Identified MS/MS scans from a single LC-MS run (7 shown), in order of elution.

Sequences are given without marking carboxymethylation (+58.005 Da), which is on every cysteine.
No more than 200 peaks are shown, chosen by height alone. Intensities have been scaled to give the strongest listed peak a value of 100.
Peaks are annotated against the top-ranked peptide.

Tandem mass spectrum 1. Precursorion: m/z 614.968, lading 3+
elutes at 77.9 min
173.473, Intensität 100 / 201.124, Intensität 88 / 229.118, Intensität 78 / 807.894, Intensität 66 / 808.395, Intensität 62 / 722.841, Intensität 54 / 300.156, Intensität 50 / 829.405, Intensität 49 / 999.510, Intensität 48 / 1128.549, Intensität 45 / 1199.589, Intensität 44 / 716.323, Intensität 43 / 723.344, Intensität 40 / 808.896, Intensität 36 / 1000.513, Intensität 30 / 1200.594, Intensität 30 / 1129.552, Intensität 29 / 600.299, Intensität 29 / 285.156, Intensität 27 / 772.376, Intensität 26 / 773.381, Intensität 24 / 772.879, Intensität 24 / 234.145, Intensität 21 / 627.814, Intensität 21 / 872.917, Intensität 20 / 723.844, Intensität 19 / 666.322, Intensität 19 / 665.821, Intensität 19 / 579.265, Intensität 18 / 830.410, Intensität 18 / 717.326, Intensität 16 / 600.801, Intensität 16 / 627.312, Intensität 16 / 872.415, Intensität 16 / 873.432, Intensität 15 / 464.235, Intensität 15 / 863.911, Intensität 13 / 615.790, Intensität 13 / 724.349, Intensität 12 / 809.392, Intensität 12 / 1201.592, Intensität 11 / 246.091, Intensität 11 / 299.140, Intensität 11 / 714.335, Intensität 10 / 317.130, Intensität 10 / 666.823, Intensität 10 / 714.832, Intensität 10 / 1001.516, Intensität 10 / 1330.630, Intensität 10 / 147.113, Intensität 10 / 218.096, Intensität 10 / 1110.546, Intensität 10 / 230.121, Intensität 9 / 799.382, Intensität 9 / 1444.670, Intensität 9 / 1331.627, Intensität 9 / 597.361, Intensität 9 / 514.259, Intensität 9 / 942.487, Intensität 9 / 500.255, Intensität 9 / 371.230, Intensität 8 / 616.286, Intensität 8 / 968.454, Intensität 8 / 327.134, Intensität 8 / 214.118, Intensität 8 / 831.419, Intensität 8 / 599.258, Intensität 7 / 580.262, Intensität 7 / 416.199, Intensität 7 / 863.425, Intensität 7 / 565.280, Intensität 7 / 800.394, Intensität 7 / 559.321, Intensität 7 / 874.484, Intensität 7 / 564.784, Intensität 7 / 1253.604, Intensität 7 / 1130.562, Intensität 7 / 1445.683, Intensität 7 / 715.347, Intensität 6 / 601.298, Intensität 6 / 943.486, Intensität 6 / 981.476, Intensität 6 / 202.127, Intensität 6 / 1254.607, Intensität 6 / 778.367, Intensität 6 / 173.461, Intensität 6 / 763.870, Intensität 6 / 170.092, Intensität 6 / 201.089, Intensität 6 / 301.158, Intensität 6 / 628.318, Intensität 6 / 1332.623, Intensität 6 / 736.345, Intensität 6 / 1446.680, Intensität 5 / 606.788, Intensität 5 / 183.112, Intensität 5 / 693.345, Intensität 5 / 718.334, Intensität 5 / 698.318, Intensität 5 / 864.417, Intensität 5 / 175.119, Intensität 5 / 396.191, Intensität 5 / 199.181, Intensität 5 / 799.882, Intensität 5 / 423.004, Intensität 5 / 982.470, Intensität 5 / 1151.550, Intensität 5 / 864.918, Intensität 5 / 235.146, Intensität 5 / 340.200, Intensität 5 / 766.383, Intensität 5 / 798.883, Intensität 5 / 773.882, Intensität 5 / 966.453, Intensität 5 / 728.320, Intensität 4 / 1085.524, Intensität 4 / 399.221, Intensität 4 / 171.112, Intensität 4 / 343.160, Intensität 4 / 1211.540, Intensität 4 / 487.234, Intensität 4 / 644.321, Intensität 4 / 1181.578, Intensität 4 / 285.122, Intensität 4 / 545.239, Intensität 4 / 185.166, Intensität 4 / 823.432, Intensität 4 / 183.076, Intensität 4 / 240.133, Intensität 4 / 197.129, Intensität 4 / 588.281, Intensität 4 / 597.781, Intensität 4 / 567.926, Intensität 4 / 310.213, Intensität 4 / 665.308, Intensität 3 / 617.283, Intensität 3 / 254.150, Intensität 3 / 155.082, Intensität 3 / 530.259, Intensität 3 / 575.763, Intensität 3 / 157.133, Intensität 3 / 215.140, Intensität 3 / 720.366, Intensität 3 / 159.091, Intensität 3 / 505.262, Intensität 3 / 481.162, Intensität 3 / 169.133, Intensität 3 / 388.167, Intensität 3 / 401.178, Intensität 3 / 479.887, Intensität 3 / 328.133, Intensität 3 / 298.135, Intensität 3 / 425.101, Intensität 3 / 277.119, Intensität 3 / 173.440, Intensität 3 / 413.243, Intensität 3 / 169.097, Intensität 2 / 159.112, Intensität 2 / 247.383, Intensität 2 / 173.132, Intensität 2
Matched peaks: 147.113 y1; 171.112 internal-AV; 183.076 internal-EA-H2O; 201.089 internal-EA; 201.124 a2; 202.127 a2 M+1; 214.118 internal-VN; 218.096 internal-NM-CO; 229.118 b2; 230.121 b2 M+1; 234.145 y2; 235.146 y2 M+1; 246.091 internal-NM; 285.156 internal-AVN; 300.156 b3; 301.158 b3 M+1; 317.130 internal-NMA; 371.230 a4; 399.221 b4; 413.243 internal-EGII; 416.199 internal-AVNM; 464.235 y4; 500.255 y9++; 564.784 y10++; 579.265 y5; 600.299 y11++; 600.801 y11++ M+1; 601.298 y11++ M+2; 665.821 y12++; 666.322 y12++ M+1; 666.823 y12++ M+2; 698.318 b7-NH3; 714.335 y13-NH3++; 714.832 y13-NH3++ M+1; 716.323 y6; 717.326 y6 M+1; 718.334 y6 M+2; 722.841 y13++; 723.344 y13++ M+1; 723.844 y13++ M+2; 724.349 y13++ M+3; 763.870 y14-NH3++; 772.376 y14++; 772.879 y14++ M+1; 773.381 y14++ M+2; 773.882 y14++ M+3; 798.883 y15-H2O++; 799.382 y15-NH3++; 799.882 y15-NH3++ M+1; 807.894 y15++; 808.395 y15++ M+1; 808.896 y15++ M+2; 809.392 y15++ M+3; 829.405 y7; 830.410 y7 M+1; 831.419 y7 M+2; 863.911 y16-NH3++; 864.417 y16-NH3++ M+1; 864.918 y16-NH3++ M+2; 872.415 y16++; 872.917 y16++ M+1; 942.487 y8; 943.486 y8 M+1; 999.510 y9; 1000.513 y9 M+1; 1001.516 y9 M+2; 1110.546 b11-NH3; 1128.549 y10; 1129.552 y10 M+1; 1130.562 y10 M+2; 1181.578 y11-H2O; 1199.589 y11; 1200.594 y11 M+1; 1201.592 y11 M+2; 1330.630 y12; 1331.627 y12 M+1; 1332.623 y12 M+2; 1444.670 y13; 1445.683 y13 M+1; 1446.680 y13 M+2
Suggested sequence: VEAVNMAEGIIHDTESK
Estimated probability: 99%
Could also be: none close
Modified residues: none | Explained intensity: 74% | Residues whose order the peaks leave open: T14-E15

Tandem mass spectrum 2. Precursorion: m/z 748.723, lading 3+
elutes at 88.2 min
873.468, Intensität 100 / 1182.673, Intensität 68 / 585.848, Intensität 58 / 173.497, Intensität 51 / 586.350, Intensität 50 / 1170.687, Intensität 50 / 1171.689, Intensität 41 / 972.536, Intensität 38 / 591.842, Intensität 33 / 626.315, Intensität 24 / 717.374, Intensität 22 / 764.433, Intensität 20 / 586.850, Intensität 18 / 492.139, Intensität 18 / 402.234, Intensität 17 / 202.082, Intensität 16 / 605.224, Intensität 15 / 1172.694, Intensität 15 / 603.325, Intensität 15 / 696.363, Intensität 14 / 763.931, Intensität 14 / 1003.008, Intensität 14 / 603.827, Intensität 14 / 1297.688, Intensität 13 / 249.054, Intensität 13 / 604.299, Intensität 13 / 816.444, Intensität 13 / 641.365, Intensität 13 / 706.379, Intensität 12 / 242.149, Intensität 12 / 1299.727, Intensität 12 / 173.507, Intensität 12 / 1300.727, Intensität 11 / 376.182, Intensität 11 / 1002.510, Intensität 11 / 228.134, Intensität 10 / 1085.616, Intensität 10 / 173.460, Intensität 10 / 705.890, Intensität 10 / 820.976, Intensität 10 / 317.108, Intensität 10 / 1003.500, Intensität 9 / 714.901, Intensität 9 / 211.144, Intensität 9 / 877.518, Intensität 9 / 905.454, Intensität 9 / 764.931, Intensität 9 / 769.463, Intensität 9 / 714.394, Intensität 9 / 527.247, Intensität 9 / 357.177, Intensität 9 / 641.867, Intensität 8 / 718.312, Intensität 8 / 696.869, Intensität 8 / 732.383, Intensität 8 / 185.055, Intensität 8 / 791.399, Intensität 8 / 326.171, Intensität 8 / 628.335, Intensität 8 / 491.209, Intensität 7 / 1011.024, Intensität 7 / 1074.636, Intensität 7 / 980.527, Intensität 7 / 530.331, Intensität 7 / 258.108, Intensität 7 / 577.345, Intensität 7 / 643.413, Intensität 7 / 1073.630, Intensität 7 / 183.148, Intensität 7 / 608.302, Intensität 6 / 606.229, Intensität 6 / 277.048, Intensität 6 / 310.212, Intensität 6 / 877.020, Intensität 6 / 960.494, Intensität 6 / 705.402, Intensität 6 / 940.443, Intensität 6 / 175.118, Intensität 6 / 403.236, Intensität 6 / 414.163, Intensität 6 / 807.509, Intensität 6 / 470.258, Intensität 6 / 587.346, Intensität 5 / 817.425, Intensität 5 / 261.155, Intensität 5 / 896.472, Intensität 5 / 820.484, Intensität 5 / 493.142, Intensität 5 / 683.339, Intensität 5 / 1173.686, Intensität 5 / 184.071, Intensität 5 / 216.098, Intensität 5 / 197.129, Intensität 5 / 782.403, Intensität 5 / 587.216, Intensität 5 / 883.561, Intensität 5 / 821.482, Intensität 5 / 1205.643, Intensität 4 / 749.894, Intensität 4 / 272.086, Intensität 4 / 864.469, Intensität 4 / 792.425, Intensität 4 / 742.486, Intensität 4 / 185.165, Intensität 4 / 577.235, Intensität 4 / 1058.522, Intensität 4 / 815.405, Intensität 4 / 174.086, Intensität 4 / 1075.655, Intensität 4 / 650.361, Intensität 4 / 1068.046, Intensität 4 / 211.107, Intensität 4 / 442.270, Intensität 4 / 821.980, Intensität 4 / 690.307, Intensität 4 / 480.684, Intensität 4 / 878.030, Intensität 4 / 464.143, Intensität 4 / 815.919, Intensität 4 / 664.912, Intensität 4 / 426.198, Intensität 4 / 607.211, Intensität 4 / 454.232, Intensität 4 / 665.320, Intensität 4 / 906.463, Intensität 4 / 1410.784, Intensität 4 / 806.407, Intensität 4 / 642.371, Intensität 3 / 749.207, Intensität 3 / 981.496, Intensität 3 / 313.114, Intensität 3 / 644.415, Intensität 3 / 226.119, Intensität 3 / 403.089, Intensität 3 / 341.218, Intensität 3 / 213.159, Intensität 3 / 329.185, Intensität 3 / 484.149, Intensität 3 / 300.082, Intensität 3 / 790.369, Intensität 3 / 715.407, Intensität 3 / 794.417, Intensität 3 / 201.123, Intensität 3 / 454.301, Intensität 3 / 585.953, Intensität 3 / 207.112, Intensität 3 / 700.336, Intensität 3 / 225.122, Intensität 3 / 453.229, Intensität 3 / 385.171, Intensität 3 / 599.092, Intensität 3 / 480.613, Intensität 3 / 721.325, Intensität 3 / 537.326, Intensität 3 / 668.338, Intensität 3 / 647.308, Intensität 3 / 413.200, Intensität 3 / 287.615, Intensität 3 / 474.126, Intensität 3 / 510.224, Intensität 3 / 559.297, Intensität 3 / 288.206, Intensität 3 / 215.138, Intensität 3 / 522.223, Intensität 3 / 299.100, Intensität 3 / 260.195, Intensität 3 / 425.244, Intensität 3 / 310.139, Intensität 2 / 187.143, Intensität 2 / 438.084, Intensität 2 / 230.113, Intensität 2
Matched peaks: 216.098 internal-SGA; 242.149 internal-GAL; 249.054 a2; 277.048 b2; 341.218 internal-IVQ; 357.177 internal-VQE; 402.234 y4; 403.089 b4-H2O; 403.236 y4 M+1; 454.232 internal-VQEP; 454.301 internal-LIVQ; 464.143 a5; 470.258 internal-IVQE; 474.126 b5-H2O; 492.139 b5; 493.142 b5 M+1; 530.331 y5; 537.326 y10++; 585.848 y11++; 586.350 y11++ M+1; 586.850 y11++ M+2; 587.216 b6-H2O; 605.224 b6; 606.229 b6 M+1; 641.365 y12-H2O++; 641.867 y12-H2O++ M+1; 642.371 y12-H2O++ M+2; 643.413 y6; 644.415 y6 M+1; 650.361 y12++; 690.307 a7; 705.890 y13-NH3++; 714.394 y13++; 714.901 y13++ M+1; 715.407 y13++ M+2; 718.312 b7; 742.486 y7; 763.931 y14++; 764.433 y14++ M+1; 764.931 y14++ M+2; 820.484 y15++; 877.020 y16++; 877.518 y16++ M+1; 1073.630 y10; 1074.636 y10 M+1; 1170.687 y11; 1171.689 y11 M+1; 1172.694 y11 M+2; 1299.727 y12; 1300.727 y12 M+1
Suggested sequence: DCSGALIVQEPPSFVIKPASK
Estimated probability: 99%
Could also be: none close
Modified residues: only the fixed ones | Explained intensity: 37% | Residues whose order the peaks leave open: D1-C2, S3-A5, P12-F14, P18-K21

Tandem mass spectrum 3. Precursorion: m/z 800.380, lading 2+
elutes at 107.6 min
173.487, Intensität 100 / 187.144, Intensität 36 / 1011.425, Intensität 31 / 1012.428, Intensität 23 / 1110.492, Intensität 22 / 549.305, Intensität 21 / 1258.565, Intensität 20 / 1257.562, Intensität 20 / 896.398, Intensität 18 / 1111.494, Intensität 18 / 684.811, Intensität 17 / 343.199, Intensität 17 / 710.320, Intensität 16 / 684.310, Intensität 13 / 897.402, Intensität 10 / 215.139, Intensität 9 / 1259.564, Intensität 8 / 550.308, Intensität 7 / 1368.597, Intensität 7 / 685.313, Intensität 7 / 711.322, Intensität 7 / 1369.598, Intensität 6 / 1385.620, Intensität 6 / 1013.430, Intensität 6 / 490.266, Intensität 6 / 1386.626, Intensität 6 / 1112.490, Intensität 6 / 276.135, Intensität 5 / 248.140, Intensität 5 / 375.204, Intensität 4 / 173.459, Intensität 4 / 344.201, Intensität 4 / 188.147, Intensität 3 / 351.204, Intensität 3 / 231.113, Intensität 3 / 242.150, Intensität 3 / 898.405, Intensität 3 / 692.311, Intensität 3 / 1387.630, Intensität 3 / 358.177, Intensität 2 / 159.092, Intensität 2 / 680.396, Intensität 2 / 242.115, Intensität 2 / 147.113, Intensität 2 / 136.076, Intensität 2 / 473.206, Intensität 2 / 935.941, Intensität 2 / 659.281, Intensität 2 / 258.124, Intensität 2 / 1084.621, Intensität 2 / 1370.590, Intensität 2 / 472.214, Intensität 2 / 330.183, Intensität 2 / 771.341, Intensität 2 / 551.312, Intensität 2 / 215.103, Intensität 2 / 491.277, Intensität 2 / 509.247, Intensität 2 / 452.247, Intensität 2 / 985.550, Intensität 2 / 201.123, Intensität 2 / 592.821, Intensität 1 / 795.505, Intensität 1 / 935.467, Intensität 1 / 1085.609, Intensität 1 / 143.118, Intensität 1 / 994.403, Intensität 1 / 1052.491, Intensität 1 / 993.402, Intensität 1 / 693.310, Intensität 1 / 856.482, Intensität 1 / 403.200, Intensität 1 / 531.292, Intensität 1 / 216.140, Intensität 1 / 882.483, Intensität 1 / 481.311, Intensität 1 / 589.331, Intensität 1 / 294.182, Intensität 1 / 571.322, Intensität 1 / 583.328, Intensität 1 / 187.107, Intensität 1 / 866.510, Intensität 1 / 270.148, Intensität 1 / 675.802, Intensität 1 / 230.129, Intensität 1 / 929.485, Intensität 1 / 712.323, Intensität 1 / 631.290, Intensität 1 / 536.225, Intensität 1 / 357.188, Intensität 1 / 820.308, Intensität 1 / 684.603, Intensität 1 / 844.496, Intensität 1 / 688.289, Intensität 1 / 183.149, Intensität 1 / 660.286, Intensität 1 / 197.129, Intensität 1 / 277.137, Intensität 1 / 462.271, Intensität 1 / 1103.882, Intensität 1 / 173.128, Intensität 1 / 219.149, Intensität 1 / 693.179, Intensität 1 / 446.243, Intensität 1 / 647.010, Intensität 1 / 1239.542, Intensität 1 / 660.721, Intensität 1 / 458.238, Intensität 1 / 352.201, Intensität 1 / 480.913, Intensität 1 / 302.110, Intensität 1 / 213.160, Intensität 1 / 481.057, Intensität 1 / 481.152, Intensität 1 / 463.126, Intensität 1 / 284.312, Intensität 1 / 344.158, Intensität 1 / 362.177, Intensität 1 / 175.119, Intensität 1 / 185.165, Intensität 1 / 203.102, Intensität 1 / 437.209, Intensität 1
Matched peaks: 147.113 y1; 159.092 Imm-W; 187.107 internal-VD-CO; 187.144 a2; 188.147 a2 M+1; 197.129 b2-H2O; 215.103 internal-VD; 215.139 b2; 216.140 b2 M+1; 242.150 internal-IQ; 248.140 internal-QF-CO; 276.135 internal-QF; 277.137 internal-QF M+1; 294.182 y2; 343.199 b3; 344.201 b3 M+1; 351.204 y3; 375.204 internal-QFV; 403.200 internal-PTGF; 452.247 y4; 462.271 a4; 463.126 internal-DWC; 490.266 b4; 531.292 y5-H2O; 549.305 y5; 550.308 y5 M+1; 551.312 y5 M+2; 571.322 b5-H2O; 589.331 b5; 684.310 y11-H2O++; 684.811 y11-H2O++ M+1; 685.313 y11-H2O++ M+2; 692.311 y6-H2O; 693.310 y6-H2O M+1; 710.320 y6; 711.322 y6 M+1; 712.323 y6 M+2; 896.398 y7; 897.402 y7 M+1; 898.405 y7 M+2; 994.403 y8-NH3; 1011.425 y8; 1012.428 y8 M+1; 1013.430 y8 M+2; 1110.492 y9; 1111.494 y9 M+1; 1112.490 y9 M+2; 1239.542 y10-H2O; 1257.562 y10; 1258.565 y10 M+1; 1259.564 y10 M+2; 1368.597 y11-NH3; 1369.598 y11-NH3 M+1; 1370.590 y11-NH3 M+2; 1385.620 y11; 1386.626 y11 M+1; 1387.630 y11 M+2
Suggested sequence: TIQFVDWCPTGFK
Estimated probability: 99%
Could also be: none close
Modified residues: only the fixed ones | Explained intensity: 70% | Residues whose order the peaks leave open: T1-I2

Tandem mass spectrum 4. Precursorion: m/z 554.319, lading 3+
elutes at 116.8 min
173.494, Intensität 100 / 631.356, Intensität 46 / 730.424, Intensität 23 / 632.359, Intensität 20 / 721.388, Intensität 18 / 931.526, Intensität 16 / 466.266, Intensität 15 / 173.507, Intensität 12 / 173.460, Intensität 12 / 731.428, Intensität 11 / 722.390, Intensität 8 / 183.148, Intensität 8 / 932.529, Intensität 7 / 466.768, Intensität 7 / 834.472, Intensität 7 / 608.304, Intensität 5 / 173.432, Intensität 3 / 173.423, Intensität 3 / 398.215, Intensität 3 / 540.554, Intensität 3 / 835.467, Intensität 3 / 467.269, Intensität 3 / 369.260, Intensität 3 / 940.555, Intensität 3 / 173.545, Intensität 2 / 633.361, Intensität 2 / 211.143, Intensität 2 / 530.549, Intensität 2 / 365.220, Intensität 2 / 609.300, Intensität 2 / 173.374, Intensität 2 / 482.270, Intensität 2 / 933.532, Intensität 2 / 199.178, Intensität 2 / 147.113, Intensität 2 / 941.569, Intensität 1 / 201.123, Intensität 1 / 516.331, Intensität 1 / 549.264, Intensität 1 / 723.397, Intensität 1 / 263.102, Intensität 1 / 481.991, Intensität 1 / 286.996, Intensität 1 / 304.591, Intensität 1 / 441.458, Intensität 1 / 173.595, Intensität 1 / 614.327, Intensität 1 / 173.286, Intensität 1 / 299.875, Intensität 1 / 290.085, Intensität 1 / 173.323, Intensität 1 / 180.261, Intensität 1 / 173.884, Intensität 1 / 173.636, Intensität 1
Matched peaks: 147.113 y1; 183.148 internal-PI-CO; 201.123 y2-NH3; 211.143 internal-PI; 263.102 internal-FD; 365.220 y3; 369.260 b3; 466.266 y8++; 466.768 y8++ M+1; 467.269 y8++ M+2; 516.331 b4; 608.304 y5; 614.327 b5-NH3; 631.356 b5; 632.359 b5 M+1; 633.361 b5 M+2; 721.388 y6; 722.390 y6 M+1; 723.397 y6 M+2; 730.424 b6; 731.428 b6 M+1; 834.472 y7; 931.526 y8; 932.529 y8 M+1; 933.532 y8 M+2; 940.555 b8
Suggested sequence: RLVFDVPILNEFAK
Estimated probability: 99%
Could also be: none close
Modified residues: none | Explained intensity: 56% | Residues whose order the peaks leave open: R1-V3, N10-E11, F12-A13

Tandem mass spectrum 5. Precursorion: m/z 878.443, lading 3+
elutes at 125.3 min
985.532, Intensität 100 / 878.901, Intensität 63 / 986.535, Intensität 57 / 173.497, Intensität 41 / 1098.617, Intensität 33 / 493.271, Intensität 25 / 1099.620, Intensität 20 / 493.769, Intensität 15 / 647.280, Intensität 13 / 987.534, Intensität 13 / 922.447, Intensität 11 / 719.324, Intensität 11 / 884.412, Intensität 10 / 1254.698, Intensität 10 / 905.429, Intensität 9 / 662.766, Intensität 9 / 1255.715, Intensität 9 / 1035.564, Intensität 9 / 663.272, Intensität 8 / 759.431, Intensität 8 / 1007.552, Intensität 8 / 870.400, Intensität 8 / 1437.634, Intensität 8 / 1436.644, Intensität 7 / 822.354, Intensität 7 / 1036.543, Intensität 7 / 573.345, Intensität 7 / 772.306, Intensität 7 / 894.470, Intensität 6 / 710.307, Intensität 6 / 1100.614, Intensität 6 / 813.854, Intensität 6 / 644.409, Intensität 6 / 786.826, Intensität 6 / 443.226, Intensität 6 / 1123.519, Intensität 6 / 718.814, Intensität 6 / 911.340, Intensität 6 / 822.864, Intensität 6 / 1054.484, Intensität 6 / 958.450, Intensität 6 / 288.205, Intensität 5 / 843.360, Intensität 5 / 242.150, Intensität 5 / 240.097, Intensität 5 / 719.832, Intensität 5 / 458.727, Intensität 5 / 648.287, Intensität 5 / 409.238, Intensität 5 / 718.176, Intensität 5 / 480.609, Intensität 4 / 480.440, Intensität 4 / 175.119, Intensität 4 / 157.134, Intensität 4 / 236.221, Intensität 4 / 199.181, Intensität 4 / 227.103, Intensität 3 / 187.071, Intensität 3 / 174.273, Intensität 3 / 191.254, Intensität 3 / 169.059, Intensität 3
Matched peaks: 175.119 y1; 227.103 internal-PE; 242.150 b2; 288.205 y2; 443.226 b4-NH3; 493.271 y9++; 493.769 y9++ M+1; 573.345 b5; 644.409 y6; 759.431 y7; 922.447 b8; 985.532 y9; 986.535 y9 M+1; 987.534 y9 M+2; 1098.617 y10; 1099.620 y10 M+1; 1254.698 y12; 1436.644 b13
Suggested sequence: QLFALSCTAEEQGVLPEDLSGVIR
Estimated probability: 90%
Could also be: none close
Modified residues: only the fixed ones | Explained intensity: 48% | Residues whose order the peaks leave open: Q1-L2, F3-L5, S6-T8, A9-Q12, P16-E17, L19-V22

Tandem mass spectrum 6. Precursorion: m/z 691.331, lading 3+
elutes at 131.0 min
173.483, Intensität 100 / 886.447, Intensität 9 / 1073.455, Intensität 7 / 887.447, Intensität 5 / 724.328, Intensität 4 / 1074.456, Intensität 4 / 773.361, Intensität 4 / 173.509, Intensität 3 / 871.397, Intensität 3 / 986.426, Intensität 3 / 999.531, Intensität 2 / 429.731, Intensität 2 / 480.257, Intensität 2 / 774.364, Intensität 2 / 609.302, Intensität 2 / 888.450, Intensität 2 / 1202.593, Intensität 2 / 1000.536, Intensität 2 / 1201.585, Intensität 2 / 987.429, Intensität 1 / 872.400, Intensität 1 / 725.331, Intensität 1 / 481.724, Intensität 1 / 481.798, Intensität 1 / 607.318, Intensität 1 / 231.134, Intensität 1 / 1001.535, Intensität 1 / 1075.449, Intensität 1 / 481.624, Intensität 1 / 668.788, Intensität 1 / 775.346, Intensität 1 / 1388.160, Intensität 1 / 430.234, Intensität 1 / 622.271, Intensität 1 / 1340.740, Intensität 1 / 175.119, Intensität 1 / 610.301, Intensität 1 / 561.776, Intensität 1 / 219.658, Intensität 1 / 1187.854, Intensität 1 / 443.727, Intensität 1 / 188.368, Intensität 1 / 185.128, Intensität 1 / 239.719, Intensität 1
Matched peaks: 175.119 y1; 443.727 b8++; 480.257 y4; 609.302 y5; 610.301 y5 M+1; 724.328 y6; 725.331 y6 M+1; 773.361 b7; 774.364 b7 M+1; 871.397 y7; 872.400 y7 M+1; 886.447 b8; 887.447 b8 M+1; 888.450 b8 M+2; 986.426 y8; 987.429 y8 M+1; 999.531 b9; 1000.536 b9 M+1; 1001.535 b9 M+2; 1073.455 y9; 1074.456 y9 M+1; 1201.585 b11; 1202.593 b11 M+1
Suggested sequence: AGLRVCDLLSDFDEFSAR
Estimated probability: 90%
Could also be: none close
Modified residues: only the fixed ones | Explained intensity: 33% | Residues whose order the peaks leave open: A1-D7, F15-A17

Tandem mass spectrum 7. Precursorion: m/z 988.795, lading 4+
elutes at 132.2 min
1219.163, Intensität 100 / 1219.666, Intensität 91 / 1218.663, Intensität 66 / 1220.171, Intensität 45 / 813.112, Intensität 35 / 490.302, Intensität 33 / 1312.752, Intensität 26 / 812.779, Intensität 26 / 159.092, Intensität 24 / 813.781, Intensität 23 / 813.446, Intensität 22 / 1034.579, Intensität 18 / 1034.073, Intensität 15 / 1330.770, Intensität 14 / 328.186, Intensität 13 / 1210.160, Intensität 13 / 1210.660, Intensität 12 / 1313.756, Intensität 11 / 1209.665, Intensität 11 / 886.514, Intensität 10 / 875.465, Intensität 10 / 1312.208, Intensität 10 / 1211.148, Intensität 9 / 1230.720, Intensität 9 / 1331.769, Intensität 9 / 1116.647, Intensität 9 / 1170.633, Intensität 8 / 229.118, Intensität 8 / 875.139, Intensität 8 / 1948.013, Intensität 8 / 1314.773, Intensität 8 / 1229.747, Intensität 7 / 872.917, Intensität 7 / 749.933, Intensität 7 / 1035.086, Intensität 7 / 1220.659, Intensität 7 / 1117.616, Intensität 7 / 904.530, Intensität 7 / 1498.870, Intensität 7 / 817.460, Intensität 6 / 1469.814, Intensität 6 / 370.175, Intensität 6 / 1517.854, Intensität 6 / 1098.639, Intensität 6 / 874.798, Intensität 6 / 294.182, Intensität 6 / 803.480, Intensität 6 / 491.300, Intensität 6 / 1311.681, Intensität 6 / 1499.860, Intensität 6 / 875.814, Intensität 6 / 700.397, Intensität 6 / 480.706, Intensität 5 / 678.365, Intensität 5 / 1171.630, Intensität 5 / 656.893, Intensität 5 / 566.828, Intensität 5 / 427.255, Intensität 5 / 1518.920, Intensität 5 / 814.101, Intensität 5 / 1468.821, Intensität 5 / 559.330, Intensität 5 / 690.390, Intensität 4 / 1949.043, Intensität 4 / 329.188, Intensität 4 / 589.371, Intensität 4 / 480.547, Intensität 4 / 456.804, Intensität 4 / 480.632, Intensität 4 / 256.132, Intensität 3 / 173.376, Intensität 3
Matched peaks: 159.092 Imm-W; 229.118 b2; 256.132 internal-PGT; 294.182 y2; 328.186 b3; 329.188 b3 M+1; 370.175 internal-PGTN; 427.255 b4; 490.302 y4; 589.371 y5; 656.893 b13-H2O++; 678.365 y12++; 749.933 b14-H2O++; 803.480 y7; 812.779 y23+++; 813.112 y23+++ M+1; 813.446 y23+++ M+2; 813.781 y23+++ M+3; 817.460 b8; 874.798 y24+++; 875.139 y24+++ M+1; 886.514 y8-H2O; 904.530 y8; 1034.073 y19++; 1034.579 y19++ M+1; 1035.086 y19++ M+2; 1098.639 b11-H2O; 1116.647 b11; 1209.665 y23-H2O++; 1210.160 y23-H2O++ M+1; 1210.660 y23-H2O++ M+2; 1218.663 y23++; 1219.163 y23++ M+1; 1219.666 y23++ M+2; 1220.171 y23++ M+3; 1229.747 b12; 1311.681 y24++; 1312.752 b13-H2O; 1313.756 b13-H2O M+1; 1330.770 b13; 1331.769 b13 M+1; 1468.821 y13; 1469.814 y13 M+1; 1498.870 b14-H2O
Suggested sequence: VEVVPGHVVTVLTWPGTNPTLSSILLNSHTDVVPVFK
Estimated probability: 90%
Could also be: none close
Modified residues: none | Explained intensity: 82% | Residues whose order the peaks leave open: V1-E2, P5-V8, V9-V11, P15-N18, P19-I24, L26-H29, D31-V32, P34-V35, F36-K37

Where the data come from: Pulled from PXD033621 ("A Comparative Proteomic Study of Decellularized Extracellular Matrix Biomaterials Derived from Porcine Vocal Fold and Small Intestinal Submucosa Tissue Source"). Species sampled: Sus scrofa. The study compares the proteomes of decellularized extracellular matrix (dECM) biomaterials from two porcine tissue sources. Native vocal fold tissue, vocal fold dECM, and a commercial small intestinal submucosa dECM were each analysed in six runs. Sample conditions: material: vocal fold; treatment: native (not decellularized). Protease for the digest: trypsin. Instrument used: Orbitrap Fusion.